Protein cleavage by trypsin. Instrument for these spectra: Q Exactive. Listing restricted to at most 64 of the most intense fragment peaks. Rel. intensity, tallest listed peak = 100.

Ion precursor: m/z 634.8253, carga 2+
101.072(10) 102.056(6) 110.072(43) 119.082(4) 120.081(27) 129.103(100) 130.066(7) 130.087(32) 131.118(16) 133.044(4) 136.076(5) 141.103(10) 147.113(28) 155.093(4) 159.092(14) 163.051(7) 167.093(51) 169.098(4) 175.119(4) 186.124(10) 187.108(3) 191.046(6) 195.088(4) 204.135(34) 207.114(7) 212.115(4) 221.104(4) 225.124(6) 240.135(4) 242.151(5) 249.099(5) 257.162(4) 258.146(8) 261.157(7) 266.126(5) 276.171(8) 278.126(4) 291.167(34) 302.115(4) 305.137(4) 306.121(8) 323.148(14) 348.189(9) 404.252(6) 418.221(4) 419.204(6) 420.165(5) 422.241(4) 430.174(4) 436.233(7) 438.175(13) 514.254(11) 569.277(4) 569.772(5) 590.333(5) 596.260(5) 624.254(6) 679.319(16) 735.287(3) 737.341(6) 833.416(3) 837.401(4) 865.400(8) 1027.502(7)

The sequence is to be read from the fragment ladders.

The precursor at m/z 634.8253 with charge 2+ has a neutral mass of 1267.636 Da.

y ions: C-terminus first, starting mass water plus a proton (19.018):
y1 147.113: +128.095 = K
y2 204.135: +57.022 = G
y3 291.167: +87.032 = S
y4 404.252: +113.085 = L/I
y5 590.333: +186.081 = W
y7 833.416: +243.083 = a gap that fits D + Q, or E + N, or G + W (order open)
y8 1027.502: +194.086 = H(+57.02)
From the final y ion to the full peptide (MH+): 241.14 = a gap that fits L/I + Q (order open)

b series, read from the N-terminus, beginning at a proton (1.007):
b2 242.151: +241.144 = a gap that fits L/I + Q (order open)
b3 436.233: +194.082 = H(+57.02)
b5 679.319: +243.086 = a gap that fits D + Q, or E + N, or G + W (order open)
b6 865.400: +186.081 = W

Result: [241.144 Da]H[+57.0215][243.086 Da]WLSGK, incomplete where a mass is shown. Leu and Ile weigh the same, so both are written L.

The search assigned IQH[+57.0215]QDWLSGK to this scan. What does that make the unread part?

The gap of 241.144 is IQ, calculated 241.143.
The gap of 243.086 is QD, calculated 243.086.
The peptide's calculated mass is 1267.631 Da.

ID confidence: 0.90
Peaks accounted for: y1 at 147.113, y2 at 204.135, y3 at 291.167, y4 at 404.252, y5 at 590.333, y7 at 833.416, y8 at 1027.502, y8++ at 514.254, b2 at 242.151, b3 at 436.233, b5 at 679.319, b6 at 865.400, y1-H2O at 129.103, y1-NH3 at 130.087, y2-H2O at 186.124, y2-NH3 at 187.108, y9-H2O++ at 569.277, y9-NH3++ at 569.772, b2-NH3 at 225.124, b3-H2O at 418.221, b3-NH3 at 419.204, a6 at 837.401, internal LSG-H2O at 240.135, internal LSG at 258.146, internal QDW at 430.174, internal H[+57.0215]QD at 438.175, internal H[+57.0215]QDW at 624.254, imm Q at 101.072, imm H at 110.072, imm W at 159.092